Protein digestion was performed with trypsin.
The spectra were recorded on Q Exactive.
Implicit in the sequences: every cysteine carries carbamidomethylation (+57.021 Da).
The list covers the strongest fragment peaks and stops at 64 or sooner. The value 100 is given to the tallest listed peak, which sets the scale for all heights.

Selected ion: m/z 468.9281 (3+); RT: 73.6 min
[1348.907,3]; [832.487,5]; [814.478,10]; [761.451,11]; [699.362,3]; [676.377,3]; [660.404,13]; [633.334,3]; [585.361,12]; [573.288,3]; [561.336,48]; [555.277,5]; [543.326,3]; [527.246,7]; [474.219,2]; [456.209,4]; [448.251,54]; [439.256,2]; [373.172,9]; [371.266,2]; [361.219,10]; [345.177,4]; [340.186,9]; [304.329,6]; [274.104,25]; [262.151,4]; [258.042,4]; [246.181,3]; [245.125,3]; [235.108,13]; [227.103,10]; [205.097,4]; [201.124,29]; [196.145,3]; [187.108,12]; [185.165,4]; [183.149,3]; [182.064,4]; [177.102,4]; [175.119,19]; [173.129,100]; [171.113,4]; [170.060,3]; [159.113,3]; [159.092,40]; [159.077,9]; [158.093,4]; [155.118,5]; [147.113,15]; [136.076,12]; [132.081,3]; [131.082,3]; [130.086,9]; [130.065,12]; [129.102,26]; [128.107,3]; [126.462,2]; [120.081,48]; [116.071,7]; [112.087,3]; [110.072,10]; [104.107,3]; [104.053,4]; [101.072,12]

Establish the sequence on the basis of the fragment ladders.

Precursor m/z 468.9281, charge 3+, neutral mass 1403.762 Da.

From a start of water plus a proton (19.018), the y ions read from the C-terminal end:
y1 175.119: +156.101 = R
y2 262.151: +87.032 = S
y3 361.219: +99.068 = V
y4 448.251: +87.032 = S
y5 561.336: +113.085 = L/I
y6 660.404: +99.068 = V
y7 761.451: +101.047 = T
y8 832.487: +71.036 = A
The whole peptide (MH+) lies 572.28 above the last y ion, matching a gap of unknown composition

b ladder from the N-terminus, baseline proton = 1.007:
b2 201.124: +200.117 = perhaps L/I + S, or T + V (order unknown)
b? 474.219: +273.095 = perhaps C(+57.02) + L/I, or S + W (order unknown)
b? 573.288: +99.069 = V

Reading, N- to C-terminus: (200.117 Da)(273.095 Da)VATVLSVSR (unresolved stretches are given as masses). L stands for leucine or isoleucine, which have the same mass.

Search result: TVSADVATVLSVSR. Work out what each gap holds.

200.117: TV, 200.116 by calculation
273.095: SAD, 273.096 by calculation
Peptide mass: 1403.762 Da (calculated).

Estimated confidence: confident, 99%
Fragment assignments: {"a2": 173.129, "y4": 448.251, "y5": 561.336, "b2": 201.124, "int(SAD)": 274.104, "y1": 175.119, "y6": 660.404, "int(VS)": 187.108, "y7": 761.451, "y8-H2O": 814.478, "y3": 361.219, "int(SA)": 159.077, "int(VSAD)": 373.172, "b6-H2O": 555.277, "y8": 832.487, "y1-NH3": 158.093, "y2": 262.151, "int(VA)": 171.113, "b5-H2O": 456.209, "y5-H2O": 543.326, "int(VS-CO)": 159.113, "int(SA-CO)": 131.082, "y2-NH3": 245.125, "imm R-NH3": 112.087, "b6": 573.288, "b5": 474.219}